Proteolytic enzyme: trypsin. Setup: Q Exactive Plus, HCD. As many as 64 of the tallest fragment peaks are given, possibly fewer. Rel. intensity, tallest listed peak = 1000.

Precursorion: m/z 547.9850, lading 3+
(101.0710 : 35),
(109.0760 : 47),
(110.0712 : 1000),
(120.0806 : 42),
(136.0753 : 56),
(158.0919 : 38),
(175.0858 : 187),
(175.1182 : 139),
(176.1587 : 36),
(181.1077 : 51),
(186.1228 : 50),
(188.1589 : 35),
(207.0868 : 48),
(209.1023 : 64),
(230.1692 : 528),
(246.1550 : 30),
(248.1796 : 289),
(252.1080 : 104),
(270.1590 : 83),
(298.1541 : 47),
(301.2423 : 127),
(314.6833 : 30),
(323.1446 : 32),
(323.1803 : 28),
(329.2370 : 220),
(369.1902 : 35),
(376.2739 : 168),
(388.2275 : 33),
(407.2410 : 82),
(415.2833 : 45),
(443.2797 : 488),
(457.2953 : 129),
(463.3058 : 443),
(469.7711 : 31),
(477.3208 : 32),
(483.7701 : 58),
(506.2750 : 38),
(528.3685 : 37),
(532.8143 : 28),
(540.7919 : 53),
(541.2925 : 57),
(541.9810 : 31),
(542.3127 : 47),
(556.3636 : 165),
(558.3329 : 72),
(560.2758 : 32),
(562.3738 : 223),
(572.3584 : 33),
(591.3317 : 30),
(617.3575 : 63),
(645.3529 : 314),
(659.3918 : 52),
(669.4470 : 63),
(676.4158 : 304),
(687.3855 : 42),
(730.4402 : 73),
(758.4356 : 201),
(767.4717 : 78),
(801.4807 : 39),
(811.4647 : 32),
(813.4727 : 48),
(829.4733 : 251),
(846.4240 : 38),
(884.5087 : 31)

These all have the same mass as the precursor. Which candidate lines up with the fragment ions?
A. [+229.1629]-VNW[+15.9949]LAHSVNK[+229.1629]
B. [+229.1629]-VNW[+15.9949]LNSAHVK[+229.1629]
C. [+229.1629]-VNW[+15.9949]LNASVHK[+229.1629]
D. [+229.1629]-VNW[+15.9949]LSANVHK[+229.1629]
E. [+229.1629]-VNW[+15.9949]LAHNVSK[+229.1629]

[+229.1629]-VNW[+15.9949]LAHNVSK[+229.1629], candidate E. Matches (b and y ions) = 11 for A, 6 for B, 6 for C, 6 for D and 14 for E.

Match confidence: 0.90
Peak assignments:
immonium H 110.0712
int AH-CO 181.1077
int AH 209.1023
cleaved tag 230.1692
int HN 252.1080
a1 301.2423
int AHN 323.1446
b1 329.2370
y1 376.2739
y5²⁺ 407.2410
a2 415.2833
b2 443.2797
y2 463.3058
b6²⁺ 483.7701
b7²⁺ 540.7919
b7²⁺ 13C 541.2925
precursor-H2O³⁺ 541.9810
precursor-NH3³⁺ 542.3127
y3 562.3738
y8-H2O²⁺ 591.3317
a3 617.3575
b3 645.3529
y4-NH3 659.3918
y4 676.4158
a4 730.4402
b4 758.4356
a5 801.4807
b5-H2O 811.4647
y5 813.4727
b5 829.4733
y6 884.5087